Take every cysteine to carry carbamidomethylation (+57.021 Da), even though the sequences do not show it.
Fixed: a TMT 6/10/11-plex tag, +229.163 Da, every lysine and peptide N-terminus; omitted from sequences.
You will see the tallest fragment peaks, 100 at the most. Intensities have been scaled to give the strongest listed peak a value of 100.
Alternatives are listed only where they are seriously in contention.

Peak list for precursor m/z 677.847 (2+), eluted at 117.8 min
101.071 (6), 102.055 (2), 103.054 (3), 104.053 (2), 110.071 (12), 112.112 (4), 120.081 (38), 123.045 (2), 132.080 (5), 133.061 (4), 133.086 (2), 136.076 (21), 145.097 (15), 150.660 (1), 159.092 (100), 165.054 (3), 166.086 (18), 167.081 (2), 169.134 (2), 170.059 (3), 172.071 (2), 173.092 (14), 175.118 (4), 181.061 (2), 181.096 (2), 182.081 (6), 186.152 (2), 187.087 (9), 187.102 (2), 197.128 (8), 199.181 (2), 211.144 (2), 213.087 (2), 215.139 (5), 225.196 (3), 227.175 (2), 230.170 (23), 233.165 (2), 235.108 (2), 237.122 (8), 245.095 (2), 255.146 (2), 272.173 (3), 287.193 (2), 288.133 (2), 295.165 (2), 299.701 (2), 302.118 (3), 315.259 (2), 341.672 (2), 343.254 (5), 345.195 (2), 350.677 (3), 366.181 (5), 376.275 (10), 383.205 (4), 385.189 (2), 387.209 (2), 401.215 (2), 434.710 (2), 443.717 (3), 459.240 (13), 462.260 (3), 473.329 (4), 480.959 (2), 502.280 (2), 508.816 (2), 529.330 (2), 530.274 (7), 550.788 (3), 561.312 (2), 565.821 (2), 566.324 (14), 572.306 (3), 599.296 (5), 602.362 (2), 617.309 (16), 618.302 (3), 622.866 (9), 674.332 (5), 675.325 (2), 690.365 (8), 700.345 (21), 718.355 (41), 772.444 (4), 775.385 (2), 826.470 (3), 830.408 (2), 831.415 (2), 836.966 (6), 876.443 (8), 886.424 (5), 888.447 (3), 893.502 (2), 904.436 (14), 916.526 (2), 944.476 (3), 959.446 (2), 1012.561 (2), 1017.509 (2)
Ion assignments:
  120.081 imm F
  145.097 int. TA-CO
  159.092 imm W
  166.086 y1
  173.092 int. TA
  197.128 int. LT-H2O
  215.139 int. LT
  230.170 cleaved tag
  237.122 y2
  287.193 b1
  288.133 int. TW
  383.205 int. TWL-H2O
  401.215 int. TWL
  459.240 b3
  502.280 a4
  530.274 b4
  599.296 b5-H2O
  617.309 b5
  690.365 a6
  700.345 b6-H2O
  718.355 b6
  876.443 a7
  886.424 b7-H2O
  904.436 b7
  1017.509 b8
Candidate: GGDASTWLTAF
Confidence in the match: 0.99
Molecular formula: C59[13C]4H92N13[15N]O19
Matched intensity: 60%
Precursor neutral mass: 1353.679 Da

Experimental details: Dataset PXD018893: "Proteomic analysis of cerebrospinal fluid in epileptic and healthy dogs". The sample material stems from Canis lupus familiaris. The sample: material: cerebrospinal fluid. Proteins were proteolysed with trypsin. For these measurements the instrument was Q Exactive Plus.